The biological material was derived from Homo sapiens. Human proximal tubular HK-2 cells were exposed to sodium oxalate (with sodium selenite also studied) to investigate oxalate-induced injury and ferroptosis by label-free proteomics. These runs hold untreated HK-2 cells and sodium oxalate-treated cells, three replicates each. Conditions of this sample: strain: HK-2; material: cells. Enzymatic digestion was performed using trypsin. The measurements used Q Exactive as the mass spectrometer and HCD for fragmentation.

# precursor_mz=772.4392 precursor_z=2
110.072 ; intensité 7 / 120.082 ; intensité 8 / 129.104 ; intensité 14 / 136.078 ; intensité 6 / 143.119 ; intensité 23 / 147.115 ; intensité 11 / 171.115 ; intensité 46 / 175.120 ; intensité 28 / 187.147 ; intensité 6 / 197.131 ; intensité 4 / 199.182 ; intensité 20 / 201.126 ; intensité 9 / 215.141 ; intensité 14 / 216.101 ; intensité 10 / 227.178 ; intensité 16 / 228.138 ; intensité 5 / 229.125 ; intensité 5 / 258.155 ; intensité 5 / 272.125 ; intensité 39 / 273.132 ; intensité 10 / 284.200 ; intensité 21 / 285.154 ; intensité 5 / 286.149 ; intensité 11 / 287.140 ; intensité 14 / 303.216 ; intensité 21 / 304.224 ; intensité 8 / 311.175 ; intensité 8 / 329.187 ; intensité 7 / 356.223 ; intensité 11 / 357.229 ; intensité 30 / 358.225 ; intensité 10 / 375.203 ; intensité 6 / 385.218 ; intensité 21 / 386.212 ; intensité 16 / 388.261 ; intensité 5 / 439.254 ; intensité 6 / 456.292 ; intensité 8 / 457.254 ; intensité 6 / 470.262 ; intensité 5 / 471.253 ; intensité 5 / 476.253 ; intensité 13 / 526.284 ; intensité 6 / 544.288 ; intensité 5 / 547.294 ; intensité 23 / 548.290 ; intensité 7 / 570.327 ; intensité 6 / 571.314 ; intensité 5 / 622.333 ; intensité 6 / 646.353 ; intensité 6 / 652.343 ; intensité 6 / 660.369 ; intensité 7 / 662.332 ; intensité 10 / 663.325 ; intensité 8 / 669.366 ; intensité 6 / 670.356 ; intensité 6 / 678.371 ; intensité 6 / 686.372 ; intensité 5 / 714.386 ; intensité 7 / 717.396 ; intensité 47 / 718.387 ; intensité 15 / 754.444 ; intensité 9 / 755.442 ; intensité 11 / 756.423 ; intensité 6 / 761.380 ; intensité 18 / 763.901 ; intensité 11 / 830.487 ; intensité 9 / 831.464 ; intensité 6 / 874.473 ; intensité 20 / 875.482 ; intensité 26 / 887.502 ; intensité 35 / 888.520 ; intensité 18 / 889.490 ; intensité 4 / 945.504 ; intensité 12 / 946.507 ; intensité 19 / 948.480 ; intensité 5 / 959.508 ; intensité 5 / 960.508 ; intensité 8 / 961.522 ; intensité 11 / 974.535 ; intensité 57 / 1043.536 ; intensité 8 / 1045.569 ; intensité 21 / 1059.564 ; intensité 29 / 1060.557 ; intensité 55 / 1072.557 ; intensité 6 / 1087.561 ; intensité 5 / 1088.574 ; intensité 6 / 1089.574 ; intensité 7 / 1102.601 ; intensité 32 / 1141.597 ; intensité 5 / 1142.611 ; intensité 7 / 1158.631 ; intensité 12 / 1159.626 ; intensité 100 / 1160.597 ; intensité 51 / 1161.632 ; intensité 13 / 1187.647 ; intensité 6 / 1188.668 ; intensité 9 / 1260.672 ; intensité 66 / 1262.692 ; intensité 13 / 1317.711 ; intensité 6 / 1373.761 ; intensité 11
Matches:
* AVITGGASGLGLATAER 99%
Mods: none
Elemental formula: C65H114N20O23
Calculated mass: 1542.8366 Da
Precursor error: +17.7 ppm
Matched intensity: 45%
Bonds covered: 14 of 16
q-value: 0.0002
Protein: 3-hydroxyacyl-CoA dehydrogenase type-2 (HSD17B10, Q99714)
Residues: 13-29
Taxon: Homo sapiens
Order not fixed by the main ion series: A1-V2, A15-E16
Interpreted peaks: 1159.626 is y13; 1260.672 is y14; 974.535 is y10; 717.396 is y7; 171.115 is b2; 887.502 is y9; 1102.601 is y12; 175.120 is y1; 547.294 is y5; 143.119 is a2; 1045.569 is y11; 284.200 is b3; 215.141 is int(IT); 287.140 is y2-NH3; 476.253 is y4; 1373.761 is y15; 286.149 is y2-H2O; 216.101 is int(TGG); 830.487 is y8; 660.369 is y6; 329.187 is int(ITGG); 714.386 is b9; 1142.611 is y13-NH3; 187.147 is int(IT-CO); 678.371 is y15-H2O(2+); 622.333 is y14-NH3(2+); 570.327 is b7; 375.203 is y3; 571.314 is y13-H2O(2+); 1141.597 is y13-H2O; 228.138 is int(GLG); 197.131 is int(IT-H2O)